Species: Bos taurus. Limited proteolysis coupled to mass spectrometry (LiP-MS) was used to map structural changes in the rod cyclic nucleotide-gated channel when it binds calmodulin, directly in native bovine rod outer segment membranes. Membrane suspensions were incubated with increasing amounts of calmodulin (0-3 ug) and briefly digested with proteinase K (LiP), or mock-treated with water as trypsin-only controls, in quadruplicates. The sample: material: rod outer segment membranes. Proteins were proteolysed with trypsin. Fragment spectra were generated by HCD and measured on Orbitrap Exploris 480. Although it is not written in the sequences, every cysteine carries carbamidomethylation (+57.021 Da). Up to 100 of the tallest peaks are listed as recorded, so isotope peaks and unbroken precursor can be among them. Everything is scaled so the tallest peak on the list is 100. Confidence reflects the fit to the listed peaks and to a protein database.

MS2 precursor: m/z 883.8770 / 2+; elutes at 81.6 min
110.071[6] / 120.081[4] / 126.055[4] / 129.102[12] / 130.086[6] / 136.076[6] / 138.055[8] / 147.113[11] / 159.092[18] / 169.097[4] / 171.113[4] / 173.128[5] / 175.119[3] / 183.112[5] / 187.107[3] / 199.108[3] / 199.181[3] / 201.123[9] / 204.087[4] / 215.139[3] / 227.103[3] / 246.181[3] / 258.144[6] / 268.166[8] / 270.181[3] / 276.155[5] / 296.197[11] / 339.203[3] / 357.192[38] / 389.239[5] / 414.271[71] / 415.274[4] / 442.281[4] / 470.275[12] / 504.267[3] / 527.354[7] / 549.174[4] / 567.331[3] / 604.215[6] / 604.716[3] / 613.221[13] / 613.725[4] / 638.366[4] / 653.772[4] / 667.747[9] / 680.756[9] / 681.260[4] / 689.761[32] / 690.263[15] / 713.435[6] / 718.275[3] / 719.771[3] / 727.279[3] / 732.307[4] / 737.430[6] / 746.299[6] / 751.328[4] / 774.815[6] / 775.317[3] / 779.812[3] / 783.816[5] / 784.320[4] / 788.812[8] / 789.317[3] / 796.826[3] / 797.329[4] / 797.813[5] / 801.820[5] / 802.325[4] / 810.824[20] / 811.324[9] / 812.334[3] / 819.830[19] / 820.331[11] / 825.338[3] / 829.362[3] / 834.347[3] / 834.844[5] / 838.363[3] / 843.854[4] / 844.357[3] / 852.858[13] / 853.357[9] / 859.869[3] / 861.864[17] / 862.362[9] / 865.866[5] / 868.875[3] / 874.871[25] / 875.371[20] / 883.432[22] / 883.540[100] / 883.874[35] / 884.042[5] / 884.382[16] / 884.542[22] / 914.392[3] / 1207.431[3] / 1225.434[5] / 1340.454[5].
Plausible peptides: {"VTLLDGSEYSCDLEK, carrying a calcium ion in place of two protons (+37.947 Da) at an undetermined site": "fairly high"}
Protein: Protein 4.1 (EPB41L2, A0A3Q1LWK1)
Location: 210-224
Taxon: Bos taurus
Observed mass: 1765.739 Da
Peak assignments:
y1-H2O 129.102
y1-NH3 130.086
Imm-Y 136.076
y1 147.113
a2 173.128
b2-H2O 183.112
b2 201.123
y2-H2O 258.144
y2 276.155
b3-H2O 296.197
y3 389.239
y4 504.267
y10-H2O++ 604.215
y10-H2O++ isotope 604.716
y10++ 613.221
y10++ isotope 613.725
y12-H2O++ 718.275
y12++ 727.279
y6 751.328
y13-H2O++ 774.815
y13-H2O++ isotope 775.317
y13++ 783.816
y13++ isotope 784.320
y14-H2O++ 825.338
y14++ 834.347
y14++ isotope 834.844
prec-H2O++ 874.871
prec-H2O++ isotope 875.371
prec++ 883.874
prec++ isotope 884.382
y7 914.392
y10-H2O 1207.431
y10 1225.434
y11 1340.454